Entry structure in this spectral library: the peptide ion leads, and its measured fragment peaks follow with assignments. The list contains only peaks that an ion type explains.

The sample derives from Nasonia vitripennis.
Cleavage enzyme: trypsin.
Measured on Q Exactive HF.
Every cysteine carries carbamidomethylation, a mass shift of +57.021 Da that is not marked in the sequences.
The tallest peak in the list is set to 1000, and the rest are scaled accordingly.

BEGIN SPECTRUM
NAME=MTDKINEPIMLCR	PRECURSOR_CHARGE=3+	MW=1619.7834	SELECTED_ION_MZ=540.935
mass;Relative;annotation
133.043;210;C(cam) immonium
175.119;389;y1
205.100;135;a2
233.095;62;b2
318.121;55;y2-NH3
335.147;135;y2
345.175;57;int TDK
395.208;115;y6 2+
431.206;123;y3-NH3
448.234;295;y3
465.227;59;b8 2+
579.273;1000;y4
589.297;58;b5
692.358;312;y5
745.367;136;y12 2+
789.410;585;y6
832.387;243;b7
1032.488;155;y8
END SPECTRUM
Certainty: 99%